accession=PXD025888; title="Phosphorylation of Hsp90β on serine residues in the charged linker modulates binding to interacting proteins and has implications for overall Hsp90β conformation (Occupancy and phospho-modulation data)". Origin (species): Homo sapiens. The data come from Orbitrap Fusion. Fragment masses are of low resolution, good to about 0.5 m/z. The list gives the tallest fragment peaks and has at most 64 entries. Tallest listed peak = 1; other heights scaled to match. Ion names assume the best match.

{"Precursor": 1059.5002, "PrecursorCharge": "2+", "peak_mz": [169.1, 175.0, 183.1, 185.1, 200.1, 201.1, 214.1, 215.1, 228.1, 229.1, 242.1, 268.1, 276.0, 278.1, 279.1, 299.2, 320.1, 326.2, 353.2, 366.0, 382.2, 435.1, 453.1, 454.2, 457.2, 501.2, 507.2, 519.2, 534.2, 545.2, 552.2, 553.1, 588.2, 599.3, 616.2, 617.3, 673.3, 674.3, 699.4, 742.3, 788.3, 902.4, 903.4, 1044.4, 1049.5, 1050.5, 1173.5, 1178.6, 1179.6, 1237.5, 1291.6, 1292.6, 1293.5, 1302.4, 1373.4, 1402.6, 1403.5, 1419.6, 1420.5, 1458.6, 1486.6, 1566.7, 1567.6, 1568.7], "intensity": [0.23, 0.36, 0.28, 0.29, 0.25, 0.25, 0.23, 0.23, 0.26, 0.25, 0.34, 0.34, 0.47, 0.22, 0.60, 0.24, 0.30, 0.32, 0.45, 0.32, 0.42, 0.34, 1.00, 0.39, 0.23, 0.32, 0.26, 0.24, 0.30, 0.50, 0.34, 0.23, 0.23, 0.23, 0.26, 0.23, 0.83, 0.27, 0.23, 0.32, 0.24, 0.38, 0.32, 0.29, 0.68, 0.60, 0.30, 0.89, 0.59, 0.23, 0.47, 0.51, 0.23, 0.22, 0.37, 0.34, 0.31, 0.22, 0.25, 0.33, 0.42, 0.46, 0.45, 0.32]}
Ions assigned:
268.1: y2+ +IK[Label:13C(6)15N(2)]
382.2: y3+ +N
545.2: y4+ +Y
616.2: y5+ +A
673.3: y6+ +G
788.3: y7+ +D
902.4: y8+ +N
1049.5: y9+ +F
1178.6: y10+ +E
1291.6: y11+ +L
1419.6: y12+ +Q
1566.7: y13+ +F
175.0: b2+ +SS
453.1: b4+ +YD
552.2: b5+ +V
699.4: b6+ +F
599.3: y5-NH3+
320.1: b3-H2O+
435.1: b4-H2O+
534.2: b5-H2O+
454.2: b4+ iso1
674.3: y6+ iso1
1179.6: y10+ iso1
1420.5: y12+ iso1
1567.6: y13+ iso1
Candidate peptides:
#1 SSYDVFQLEFNDGAYNIK[Label:13C(6)15N(2)] (confidence 99%)
Intensity explained: 47% | Bonds covered: 14 of 17 | Source protein: Fascin (FSCN1, Q16658) | Taxon: Homo sapiens | Neutral mass: 2116.986 Da